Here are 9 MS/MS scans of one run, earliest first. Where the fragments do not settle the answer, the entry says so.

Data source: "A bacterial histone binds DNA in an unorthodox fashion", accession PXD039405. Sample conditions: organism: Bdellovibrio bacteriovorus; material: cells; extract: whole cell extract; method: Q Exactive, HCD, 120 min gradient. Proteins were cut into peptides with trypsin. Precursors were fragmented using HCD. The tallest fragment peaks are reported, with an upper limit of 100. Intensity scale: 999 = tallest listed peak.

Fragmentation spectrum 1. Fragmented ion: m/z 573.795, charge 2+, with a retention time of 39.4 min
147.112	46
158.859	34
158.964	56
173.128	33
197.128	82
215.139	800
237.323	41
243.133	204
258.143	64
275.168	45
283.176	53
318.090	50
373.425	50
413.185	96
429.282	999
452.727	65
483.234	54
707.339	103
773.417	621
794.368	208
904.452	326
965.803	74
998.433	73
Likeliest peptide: EIMGATDPK[Carbamidomethyl]K
Probability correct: 0.40
Close rivals: -
Explained peaks:
147.112: y1
429.282: y3
773.417: y7
904.452: y8
452.727: y8++
243.133: b2
413.185: b4-H2O
215.139: a2
283.176: internal-PK[Carbamidomethyl]

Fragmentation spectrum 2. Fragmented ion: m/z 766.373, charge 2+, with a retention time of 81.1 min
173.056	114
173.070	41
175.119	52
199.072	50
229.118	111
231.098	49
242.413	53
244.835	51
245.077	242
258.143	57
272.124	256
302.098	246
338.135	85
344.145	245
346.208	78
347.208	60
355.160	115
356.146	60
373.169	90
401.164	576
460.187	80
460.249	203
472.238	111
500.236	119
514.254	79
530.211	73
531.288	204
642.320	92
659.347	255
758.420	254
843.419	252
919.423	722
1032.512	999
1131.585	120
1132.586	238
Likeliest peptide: VGDEVLC[Carbamidomethyl]VQ[Deamidated]ANAQK
Probability correct: 0.40
Close rivals: -
Explained peaks:
346.208: y3
460.249: y4
531.288: y5
919.423: y8
1032.512: y9
1131.585: y10
272.124: b3
401.164: b4
500.236: b5
258.143: y2-NH3
514.254: y5-NH3
373.169: a4
472.238: a5
173.056: internal-GD
229.118: internal-EV
245.077: internal-DE
302.098: internal-GDE
344.145: internal-DEV
460.187: internal-C[Carbamidomethyl]VQ[Deamidated]A

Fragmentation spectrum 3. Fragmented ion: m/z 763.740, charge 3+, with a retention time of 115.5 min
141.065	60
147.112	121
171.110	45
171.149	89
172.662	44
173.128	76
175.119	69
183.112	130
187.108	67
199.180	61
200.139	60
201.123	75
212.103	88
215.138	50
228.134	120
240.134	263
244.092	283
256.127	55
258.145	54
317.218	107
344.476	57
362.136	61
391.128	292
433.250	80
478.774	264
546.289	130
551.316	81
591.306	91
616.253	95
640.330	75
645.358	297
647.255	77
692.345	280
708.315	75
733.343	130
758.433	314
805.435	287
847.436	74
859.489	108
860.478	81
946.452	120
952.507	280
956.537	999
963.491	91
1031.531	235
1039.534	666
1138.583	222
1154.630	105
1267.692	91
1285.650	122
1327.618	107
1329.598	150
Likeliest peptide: GTVSSEQTTILNTPTLVNDGIK picked at isotope +1
Probability correct: 0.90
Close rivals: -
Formula: C97H166N26O37
Bonds covered: 8 of 21
From protein: CUB domain-containing protein (Bd1137, Q6MNU6)
Explained peaks:
147.112: y1
317.218: y3
546.289: y5
645.358: y6
758.433: y7
859.489: y8
956.537: y9
478.774: y9++
258.145: b3
1267.692: y12-NH3
141.065: b2-H2O
240.134: b3-H2O
640.330: internal-PTLVND

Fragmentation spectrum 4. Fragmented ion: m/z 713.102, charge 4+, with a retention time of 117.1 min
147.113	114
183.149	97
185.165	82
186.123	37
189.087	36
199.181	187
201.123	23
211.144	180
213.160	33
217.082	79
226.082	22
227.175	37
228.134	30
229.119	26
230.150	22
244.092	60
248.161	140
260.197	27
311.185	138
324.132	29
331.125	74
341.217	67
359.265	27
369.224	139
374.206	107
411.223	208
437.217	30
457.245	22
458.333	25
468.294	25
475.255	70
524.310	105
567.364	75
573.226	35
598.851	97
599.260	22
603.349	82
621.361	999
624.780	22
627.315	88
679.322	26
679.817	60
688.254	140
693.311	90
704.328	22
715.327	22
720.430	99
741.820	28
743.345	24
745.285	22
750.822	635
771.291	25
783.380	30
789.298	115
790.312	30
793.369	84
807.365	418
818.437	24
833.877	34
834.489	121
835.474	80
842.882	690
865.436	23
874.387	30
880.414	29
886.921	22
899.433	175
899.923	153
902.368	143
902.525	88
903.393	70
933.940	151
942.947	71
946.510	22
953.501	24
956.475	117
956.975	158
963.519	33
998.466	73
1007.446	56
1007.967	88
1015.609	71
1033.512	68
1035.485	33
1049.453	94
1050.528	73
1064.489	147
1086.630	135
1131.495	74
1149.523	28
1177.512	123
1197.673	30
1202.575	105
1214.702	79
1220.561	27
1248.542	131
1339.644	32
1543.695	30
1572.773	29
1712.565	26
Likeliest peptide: ADRDDDTIFQAHDIALSENVPLYTK picked at isotope +2
Probability correct: 0.99
Close rivals: -
Formula: C124H191N33O44
Bonds covered: 18 of 24
From protein: Adventurous gliding motility protein R (B9G79_11415, A0A1Z3N9N5)
Explained peaks:
147.113: y1
248.161: y2
411.223: y3
524.310: y4
621.361: y5
311.185: y5++
720.430: y6
963.519: y8
573.226: b5
688.254: b6
789.298: b7
1049.453: b9
1177.512: b10
1248.542: b11
624.780: b11++
693.311: b12++
750.822: b13++
807.365: b14++
842.882: b15++
899.433: b16++
942.947: b17++
1064.489: b19++
230.150: y2-H2O
603.349: y5-H2O
1033.512: y9-NH3
771.291: b7-H2O
741.820: b13-H2O++
833.877: b15-H2O++
933.940: b17-H2O++
998.466: b18-H2O++
1149.523: a10
1220.561: a11
183.149: internal-PL-CO
189.087: internal-DT-CO
201.123: internal-LS
211.144: internal-PL
217.082: internal-DT
226.082: internal-EN-H2O
229.119: internal-DI
244.092: internal-EN
324.132: internal-AHD
331.125: internal-SEN
374.206: internal-PLY
437.217: internal-AHDI
475.255: internal-PLYT

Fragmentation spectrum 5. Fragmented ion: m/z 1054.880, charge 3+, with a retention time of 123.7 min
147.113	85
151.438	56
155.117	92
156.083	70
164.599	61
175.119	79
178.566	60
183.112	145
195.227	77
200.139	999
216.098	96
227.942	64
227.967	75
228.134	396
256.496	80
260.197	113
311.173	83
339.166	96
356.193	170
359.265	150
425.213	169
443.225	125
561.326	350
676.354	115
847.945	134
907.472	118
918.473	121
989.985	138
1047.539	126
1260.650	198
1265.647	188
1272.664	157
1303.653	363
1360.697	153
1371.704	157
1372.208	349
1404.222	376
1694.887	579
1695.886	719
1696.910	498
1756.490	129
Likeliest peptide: NLQSLSDQALIM[Oxidation]HPGPINQGIELDSDVLK picked at isotope +1
Probability correct: 0.85
Close rivals: -
Formula: C136H225N37O47S
Bonds covered: 12 of 28
From protein: Aspartate carbamoyltransferase (pyrB, Q6MPJ8)
Explained peaks:
147.113: y1
260.197: y2
359.265: y3
561.326: y5
676.354: y6
918.473: y8
1694.887: y16
847.945: y16++
989.985: y18++
1303.653: y24++
228.134: b2
356.193: b3
443.225: b4
339.166: b3-NH3
425.213: b4-H2O
907.472: b17-H2O++
200.139: a2
216.098: internal-QS
1695.886: y16 M+1

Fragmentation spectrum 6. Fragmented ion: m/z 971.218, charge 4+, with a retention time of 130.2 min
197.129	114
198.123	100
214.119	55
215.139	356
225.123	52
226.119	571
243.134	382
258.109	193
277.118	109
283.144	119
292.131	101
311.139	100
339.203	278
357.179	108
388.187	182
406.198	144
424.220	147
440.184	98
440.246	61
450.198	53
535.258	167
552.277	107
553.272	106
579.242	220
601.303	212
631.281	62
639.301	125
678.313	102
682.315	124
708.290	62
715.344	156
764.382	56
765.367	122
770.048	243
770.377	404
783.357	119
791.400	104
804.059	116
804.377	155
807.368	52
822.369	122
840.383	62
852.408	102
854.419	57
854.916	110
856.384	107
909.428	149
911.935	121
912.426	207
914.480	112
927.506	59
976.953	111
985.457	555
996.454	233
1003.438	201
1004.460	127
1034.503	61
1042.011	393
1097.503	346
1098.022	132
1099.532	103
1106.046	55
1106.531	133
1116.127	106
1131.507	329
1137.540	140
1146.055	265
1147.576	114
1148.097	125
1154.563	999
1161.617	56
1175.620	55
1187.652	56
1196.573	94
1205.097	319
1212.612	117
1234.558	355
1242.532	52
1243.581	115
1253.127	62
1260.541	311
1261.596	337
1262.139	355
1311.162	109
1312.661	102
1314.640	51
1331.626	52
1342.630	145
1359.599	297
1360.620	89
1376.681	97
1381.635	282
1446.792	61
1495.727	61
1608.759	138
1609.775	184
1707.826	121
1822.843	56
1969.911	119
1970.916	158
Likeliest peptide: ELYFETGYQEVITPQIFDVNLFHTSGHYQNYK picked at isotope +1
Probability correct: 0.99
Close rivals: -
Formula: C181H254N42O54
Bonds covered: 27 of 31
From protein: Threonine--tRNA ligase (thrS, Q6MML0)
Explained peaks:
424.220: y3
552.277: y4
715.344: y5
852.408: y6
909.428: y7
996.454: y8
1097.503: y9
1234.558: y10
1381.635: y11
1608.759: y13
1707.826: y14
854.419: y14++
1822.843: y15
911.935: y15++
1969.911: y16
985.457: y16++
1042.011: y17++
1106.046: y18++
1154.563: y19++
770.048: y19+++
1205.097: y20++
1311.162: y22++
243.134: b2
406.198: b3
553.272: b4
682.315: b5
783.357: b6
840.383: b7
1003.438: b8
1131.507: b9
1260.541: b10
1359.599: b11
976.953: y16-NH3++
1146.055: y19-NH3++
1196.573: y20-NH3++
1253.127: y21-NH3++
225.123: b2-H2O
388.187: b3-H2O
535.258: b4-H2O
822.369: b7-H2O
1242.532: b10-H2O
215.139: a2
1331.626: a11
198.123: internal-PQ-CO
214.119: internal-VN
226.119: internal-PQ
258.109: internal-QE
277.118: internal-FE
283.144: internal-YF-CO
292.131: internal-YQ
311.139: internal-YF
339.203: internal-PQI
357.179: internal-QEV
440.184: internal-YFE
450.198: internal-TGYQ
601.303: internal-PQIFD
770.377: y19+++ M+1
854.916: y14++ M+1
1609.775: y13 M+1
1970.916: y16 M+1

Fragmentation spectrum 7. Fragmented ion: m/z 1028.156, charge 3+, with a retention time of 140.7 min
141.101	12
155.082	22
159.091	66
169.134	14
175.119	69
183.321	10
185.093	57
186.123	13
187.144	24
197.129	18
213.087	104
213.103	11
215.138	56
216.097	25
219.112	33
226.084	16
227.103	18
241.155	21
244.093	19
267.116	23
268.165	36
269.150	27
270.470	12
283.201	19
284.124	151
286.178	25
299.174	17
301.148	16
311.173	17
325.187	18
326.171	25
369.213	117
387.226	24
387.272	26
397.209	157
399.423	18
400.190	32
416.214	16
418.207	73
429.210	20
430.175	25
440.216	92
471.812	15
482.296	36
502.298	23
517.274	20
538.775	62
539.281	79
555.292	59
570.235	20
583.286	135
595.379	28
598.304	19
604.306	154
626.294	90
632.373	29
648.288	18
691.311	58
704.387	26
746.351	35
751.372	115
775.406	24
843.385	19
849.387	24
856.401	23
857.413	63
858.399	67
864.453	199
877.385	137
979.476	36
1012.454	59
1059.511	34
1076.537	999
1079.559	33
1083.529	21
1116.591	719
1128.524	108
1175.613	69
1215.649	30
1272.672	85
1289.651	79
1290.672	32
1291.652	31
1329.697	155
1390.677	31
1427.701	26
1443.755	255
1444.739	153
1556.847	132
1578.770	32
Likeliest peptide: YMPGELWPVNEWSTTNVPDLFSVNER picked at isotope +2
Probability correct: 0.98
Close rivals: -
Formula: C140H202N34O43S
Bonds covered: 14 of 25
From protein: phosphatidylserine decarboxylase (B9G79_09780, A0A1Z3N8P4)
Explained peaks:
175.119: y1
418.207: y3
517.274: y4
604.306: y5
751.372: y6
864.453: y7
979.476: y8
1076.537: y9
538.775: y9++
1175.613: y10
1289.651: y11
1390.677: y12
1578.770: y14
691.311: b6
877.385: b7
400.190: y3-H2O
1059.511: y9-NH3
267.116: a2
284.124: internal-PGE
301.148: internal-SVN
311.173: internal-PVN
326.171: internal-PDL
397.209: internal-PGEL
416.214: internal-TTNV
429.210: internal-ELW
430.175: internal-NEW
440.216: internal-PVNE
583.286: internal-PGELW
626.294: internal-PVNEW
159.091: imm(W)
539.281: y9++ M+1

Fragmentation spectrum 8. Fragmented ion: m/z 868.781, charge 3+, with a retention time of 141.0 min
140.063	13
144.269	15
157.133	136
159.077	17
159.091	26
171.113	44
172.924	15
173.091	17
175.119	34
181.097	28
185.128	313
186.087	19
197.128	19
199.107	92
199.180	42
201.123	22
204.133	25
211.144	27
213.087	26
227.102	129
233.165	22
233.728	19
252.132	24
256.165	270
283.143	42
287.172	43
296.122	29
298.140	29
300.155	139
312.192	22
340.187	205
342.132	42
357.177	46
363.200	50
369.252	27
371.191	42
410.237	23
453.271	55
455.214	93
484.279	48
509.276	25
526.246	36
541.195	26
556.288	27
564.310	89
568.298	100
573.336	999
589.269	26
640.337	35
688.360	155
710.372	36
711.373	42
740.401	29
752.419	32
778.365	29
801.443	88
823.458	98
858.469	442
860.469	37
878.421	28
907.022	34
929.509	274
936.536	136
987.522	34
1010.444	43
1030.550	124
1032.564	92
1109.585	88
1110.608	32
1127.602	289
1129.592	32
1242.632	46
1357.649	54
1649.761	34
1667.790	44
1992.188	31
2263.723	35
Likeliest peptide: ALALDPEIIFYDDPTAGLDPITSR picked at isotope +1
Probability correct: 0.99
Close rivals: -
Formula: C118H183N27O39
Bonds covered: 18 of 23
From protein: ABC transporter ATP-binding protein (B9G79_00625, A0A1Z3N417)
Explained peaks:
175.119: y1
363.200: y3
573.336: y5
287.172: y5++
688.360: y6
801.443: y7
858.469: y8
929.509: y9
1030.550: y10
1127.602: y11
564.310: y11++
1242.632: y12
1357.649: y13
1667.790: y15
185.128: b2
256.165: b3
369.252: b4
484.279: b5
710.372: b7
823.458: b8
936.536: b9
1109.585: y11-H2O
1649.761: y15-H2O
157.133: a2
171.113: internal-GL
173.091: internal-TA
181.097: internal-PT-H2O
199.107: internal-PT
211.144: internal-PI
213.087: internal-DP
227.102: internal-PE
300.155: internal-ALD
312.192: internal-PIT
340.187: internal-PEI
342.132: internal-DPE
357.177: internal-AGLD
453.271: internal-PEII
455.214: internal-LDPE
541.195: internal-FYDD
711.373: b7 M+1

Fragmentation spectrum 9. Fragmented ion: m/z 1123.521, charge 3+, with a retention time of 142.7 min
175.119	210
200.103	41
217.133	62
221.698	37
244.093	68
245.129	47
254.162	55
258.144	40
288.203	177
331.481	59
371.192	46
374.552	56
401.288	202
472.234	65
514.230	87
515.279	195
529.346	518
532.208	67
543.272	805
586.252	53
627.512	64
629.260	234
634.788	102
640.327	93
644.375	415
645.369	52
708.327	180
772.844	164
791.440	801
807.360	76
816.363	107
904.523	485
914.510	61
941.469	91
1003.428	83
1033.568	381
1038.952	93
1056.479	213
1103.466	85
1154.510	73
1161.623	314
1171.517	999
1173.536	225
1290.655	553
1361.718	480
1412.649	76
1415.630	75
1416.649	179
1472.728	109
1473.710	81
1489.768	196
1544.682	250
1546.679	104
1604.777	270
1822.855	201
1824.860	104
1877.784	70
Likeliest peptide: RPSMAPPGFDDPFESMDQAEQEIFDQLLR picked at isotope +2
Probability correct: 0.99
Close rivals: -
Formula: C147H220N38O49S2
Bonds covered: 24 of 28
From protein: Protein BatD (B9G79_05395, A0A1Z3N6L3)
Explained peaks:
175.119: y1
288.203: y2
401.288: y3
529.346: y4
644.375: y5
791.440: y6
904.523: y7
1033.568: y8
1161.623: y9
1290.655: y10
1361.718: y11
1489.768: y12
1604.777: y13
1822.855: y15
1412.649: y24++
254.162: b2
472.234: b4
543.272: b5
640.327: b6
941.469: b9
1056.479: b10
1171.517: b11
634.788: b12++
1415.630: b13
708.327: b13++
1544.682: b14
772.844: b14++
816.363: b15++
1877.784: b17
1003.428: b18++
1038.952: b19++
1103.466: b20++
1472.728: y12-NH3
1154.510: b11-NH3
807.360: b15-H2O++
515.279: a5
200.103: internal-QA
217.133: internal-PF-CO
244.093: internal-DQ
245.129: internal-PF
371.192: internal-QEI
514.230: internal-PPGFD
532.208: internal-PGFDD
629.260: internal-PPGFDD